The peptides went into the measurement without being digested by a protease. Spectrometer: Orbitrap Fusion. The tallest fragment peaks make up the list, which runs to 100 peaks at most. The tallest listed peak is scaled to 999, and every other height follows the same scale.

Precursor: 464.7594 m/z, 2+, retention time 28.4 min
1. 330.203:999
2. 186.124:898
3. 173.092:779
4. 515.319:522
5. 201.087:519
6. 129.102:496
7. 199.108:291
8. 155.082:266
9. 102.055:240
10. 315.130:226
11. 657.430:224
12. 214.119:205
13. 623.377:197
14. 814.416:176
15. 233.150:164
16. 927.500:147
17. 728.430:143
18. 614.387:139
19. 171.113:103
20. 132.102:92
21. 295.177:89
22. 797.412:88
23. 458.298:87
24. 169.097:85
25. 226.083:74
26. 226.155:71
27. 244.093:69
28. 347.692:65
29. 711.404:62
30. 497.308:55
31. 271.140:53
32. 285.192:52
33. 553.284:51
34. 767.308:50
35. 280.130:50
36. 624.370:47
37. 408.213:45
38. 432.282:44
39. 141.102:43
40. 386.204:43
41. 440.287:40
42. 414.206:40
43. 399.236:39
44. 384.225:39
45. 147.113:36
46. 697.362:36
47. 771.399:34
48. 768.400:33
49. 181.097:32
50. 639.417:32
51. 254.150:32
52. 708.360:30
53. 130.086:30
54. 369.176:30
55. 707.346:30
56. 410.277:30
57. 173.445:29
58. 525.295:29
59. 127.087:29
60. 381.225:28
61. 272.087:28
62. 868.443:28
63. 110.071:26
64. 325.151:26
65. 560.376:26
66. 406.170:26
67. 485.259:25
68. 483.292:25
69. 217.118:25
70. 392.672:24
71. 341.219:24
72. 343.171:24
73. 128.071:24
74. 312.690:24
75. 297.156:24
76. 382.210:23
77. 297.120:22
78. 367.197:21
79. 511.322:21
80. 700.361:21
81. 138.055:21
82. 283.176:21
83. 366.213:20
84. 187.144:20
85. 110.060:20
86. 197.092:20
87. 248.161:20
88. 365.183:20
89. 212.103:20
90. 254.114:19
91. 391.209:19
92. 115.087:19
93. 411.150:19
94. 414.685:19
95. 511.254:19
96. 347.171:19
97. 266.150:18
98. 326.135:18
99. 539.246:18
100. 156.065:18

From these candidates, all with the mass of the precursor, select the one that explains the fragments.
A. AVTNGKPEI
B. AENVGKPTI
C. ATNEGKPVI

(B)

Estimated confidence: 99%
Peaks accounted for: y1 (132.102), y2 (233.150), y3 (330.203), y4 (458.298), y5 (515.319), y6 (614.387), y7 (728.430), b2 (201.087), b3 (315.130), b8 (797.412), y4-H2O (440.287), y5-H2O (497.308), y7-NH3 (711.404), b3-H2O (297.120), a2 (173.092), internal PT-CO (171.113), internal PT-H2O (181.097), internal GK (186.124), internal PT (199.108), internal NV (214.119), internal EN-H2O (226.083), internal KP (226.155), internal EN (244.093), internal NVG (271.140), internal GKP (283.176), internal VGK (285.192), internal GKPT (384.225), internal NVGK (399.236), Imm-E (102.055)